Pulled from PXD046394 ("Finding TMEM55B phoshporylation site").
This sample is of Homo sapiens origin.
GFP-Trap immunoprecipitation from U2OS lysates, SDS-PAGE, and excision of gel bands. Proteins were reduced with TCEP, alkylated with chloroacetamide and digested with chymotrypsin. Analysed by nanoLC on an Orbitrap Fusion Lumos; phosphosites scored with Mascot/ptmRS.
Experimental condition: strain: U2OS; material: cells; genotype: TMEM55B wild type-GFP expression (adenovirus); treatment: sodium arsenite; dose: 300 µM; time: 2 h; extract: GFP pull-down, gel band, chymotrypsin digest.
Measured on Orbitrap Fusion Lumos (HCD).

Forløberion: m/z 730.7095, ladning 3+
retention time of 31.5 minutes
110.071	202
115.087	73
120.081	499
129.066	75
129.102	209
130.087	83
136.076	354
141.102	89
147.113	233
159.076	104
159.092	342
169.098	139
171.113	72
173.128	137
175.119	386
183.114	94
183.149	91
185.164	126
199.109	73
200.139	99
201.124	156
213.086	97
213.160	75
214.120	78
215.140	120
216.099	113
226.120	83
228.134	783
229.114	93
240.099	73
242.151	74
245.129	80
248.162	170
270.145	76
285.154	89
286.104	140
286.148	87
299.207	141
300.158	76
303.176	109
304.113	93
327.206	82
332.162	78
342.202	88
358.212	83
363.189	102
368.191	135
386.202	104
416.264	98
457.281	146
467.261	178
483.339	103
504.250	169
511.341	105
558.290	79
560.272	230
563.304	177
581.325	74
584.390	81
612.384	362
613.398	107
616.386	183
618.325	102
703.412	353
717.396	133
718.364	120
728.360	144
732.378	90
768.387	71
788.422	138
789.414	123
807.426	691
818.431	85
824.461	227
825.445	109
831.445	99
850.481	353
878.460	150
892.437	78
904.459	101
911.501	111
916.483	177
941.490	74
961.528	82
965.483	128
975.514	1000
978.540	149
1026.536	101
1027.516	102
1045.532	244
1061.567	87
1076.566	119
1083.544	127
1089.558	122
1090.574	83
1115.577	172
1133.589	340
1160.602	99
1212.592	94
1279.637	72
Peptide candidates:
1) RLQITPDSN(+0.98)GEQFSSLIQR [99%]
Mods: deamidation on N9; Monoisotopic mass: 2189.1077 Da; Cleavages seen: 13 of 18; Source protein: E3 ubiquitin-protein ligase NEDD4-like (NEDD4L, Q96PU5); Position in protein: 314-332; Measured neutral mass: 2189.107 Da; Order not fixed by the main ion series: R1-I4, P6-D7, S15-L16
Fragment ions:
ion	m/z
imm F	120.08
y(1)	175.12
y(2)-NH3	286.15
y(2)	303.18
y(3)	416.26
a(4)	483.34
b(4)	511.34
a(5)	584.39
b(5)	612.38
y(5)	616.39
y(6)	703.41
b(7)-NH3	807.43
b(7)	824.46
y(7)	850.48
b(8)	911.50
y(8)-NH3	961.53
y(8)	978.54
b(9)	1026.54
b(10)	1083.54
y(9)-H2O	1089.56
y(9)-NH3	1090.57
b(11)	1212.59
y(11)	1279.64